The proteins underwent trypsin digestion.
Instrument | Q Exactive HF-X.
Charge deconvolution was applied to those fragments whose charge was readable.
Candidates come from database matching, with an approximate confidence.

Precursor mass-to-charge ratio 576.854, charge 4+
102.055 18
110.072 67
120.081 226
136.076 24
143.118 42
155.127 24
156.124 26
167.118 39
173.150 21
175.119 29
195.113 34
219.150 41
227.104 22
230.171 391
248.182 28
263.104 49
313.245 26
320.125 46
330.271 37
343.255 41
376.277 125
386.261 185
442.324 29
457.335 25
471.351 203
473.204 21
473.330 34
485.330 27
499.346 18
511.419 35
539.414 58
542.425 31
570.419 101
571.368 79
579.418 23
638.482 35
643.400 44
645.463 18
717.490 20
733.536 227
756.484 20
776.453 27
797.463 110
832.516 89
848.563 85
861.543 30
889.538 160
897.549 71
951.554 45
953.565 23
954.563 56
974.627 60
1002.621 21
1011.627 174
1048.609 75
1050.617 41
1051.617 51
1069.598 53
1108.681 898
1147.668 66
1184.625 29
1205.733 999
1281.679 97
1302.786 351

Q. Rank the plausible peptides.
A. LK[+229.1629]VFDGIPPPYDK[+229.1629]K[+229.1629]
Posterior probability: 99%
Other contenders: n/a

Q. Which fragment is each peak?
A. 376.277 (y1 +K[+229.1629]); 733.536 (y2 +K[+229.1629]); 848.563 (y3 +D); 1011.627 (y4 +Y); 1108.681 (y5 +P); 1205.733 (y6 +P); 1302.786 (y7 +P); 471.351 (b2 +LK[+229.1629]); 570.419 (b3 +V); 717.490 (b4 +F); 832.516 (b5 +D); 889.538 (b6 +G); 1002.621 (b7 +I); 542.425 (a3); 861.543 (a6); 974.627 (a7); 167.118 (int PP-CO); 195.113 (int PP); 263.104 (int FD); 320.125 (int FDG); 457.335 (int K[+229.1629]V); 473.204 (int PPYD); 120.081 (imm. F); 136.076 (imm. Y); 230.171 (tag ion)

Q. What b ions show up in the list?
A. b2, b3, b4, b5, b6 and b7.

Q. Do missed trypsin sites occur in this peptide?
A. The sequence shows 2: after K2 and K13.